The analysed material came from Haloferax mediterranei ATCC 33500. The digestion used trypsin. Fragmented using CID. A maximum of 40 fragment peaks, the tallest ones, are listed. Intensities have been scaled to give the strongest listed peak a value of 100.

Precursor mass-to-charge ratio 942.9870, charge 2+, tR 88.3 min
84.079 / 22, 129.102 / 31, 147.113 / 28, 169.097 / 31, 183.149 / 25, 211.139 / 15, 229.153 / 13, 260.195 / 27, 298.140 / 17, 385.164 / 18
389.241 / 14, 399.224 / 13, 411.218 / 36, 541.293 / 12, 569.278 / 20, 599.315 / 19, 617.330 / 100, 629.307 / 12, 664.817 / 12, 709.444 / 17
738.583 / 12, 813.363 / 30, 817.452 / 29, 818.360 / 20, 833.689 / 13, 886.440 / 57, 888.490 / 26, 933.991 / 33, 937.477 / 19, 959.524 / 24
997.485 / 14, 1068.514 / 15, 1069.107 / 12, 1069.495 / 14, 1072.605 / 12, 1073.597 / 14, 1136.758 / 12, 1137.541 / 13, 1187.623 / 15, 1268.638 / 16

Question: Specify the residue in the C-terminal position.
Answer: K (lysine).

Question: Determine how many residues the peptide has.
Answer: Residues: 18.

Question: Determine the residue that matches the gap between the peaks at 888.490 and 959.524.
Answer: Between the peaks lies a gap of 71.034, matching alanine (A), for which the residue mass is 71.037.

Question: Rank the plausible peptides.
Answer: IPAESAEDLAASLPMEIK - 0.99

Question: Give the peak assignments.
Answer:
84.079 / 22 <?>, 129.102 / 31 <y1-H2O>, 147.113 / 28 <y1>, 169.097 / 31 <internal PA>, 183.149 / 25 <a2>, 211.139 / 15 <?>, 229.153 / 13 <?>, 260.195 / 27 <y2>, 298.140 / 17 <internal PAE>, 385.164 / 18 <?>
389.241 / 14 <y3>, 399.224 / 13 <?>, 411.218 / 36 <b4>, 541.293 / 12 <?>, 569.278 / 20 <?>, 599.315 / 19 <y5-H2O>, 617.330 / 100 <y5>, 629.307 / 12 <?>, 664.817 / 12 <?>, 709.444 / 17 <?>
738.583 / 12 <?>, 813.363 / 30 <b8>, 817.452 / 29 <y7>, 818.360 / 20 <?>, 833.689 / 13 <?>, 886.440 / 57 <y17^2+>, 888.490 / 26 <y8>, 933.991 / 33 <prec-H2O^2+>, 937.477 / 19 <?>, 959.524 / 24 <y9>
997.485 / 14 <b10>, 1068.514 / 15 <b11>, 1069.107 / 12 <?>, 1069.495 / 14 <?>, 1072.605 / 12 <y10>, 1073.597 / 14 <?>, 1136.758 / 12 <?>, 1137.541 / 13 <b12-H2O>, 1187.623 / 15 <y11>, 1268.638 / 16 <b13>

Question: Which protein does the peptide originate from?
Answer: DUF2267 domain-containing protein (HFX_1777, I3R5H2), residues 37 to 54.

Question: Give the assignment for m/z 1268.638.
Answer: The annotation at m/z 1268.638 is b13, which stands for the first 13 residues (IPAESAEDLAASL), charge 1+.

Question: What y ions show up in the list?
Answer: y1, y2, y3, y5, y7, y8, y9, y10, y11 and y17.

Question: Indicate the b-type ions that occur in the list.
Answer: b4, b8, b10, b11 and b13.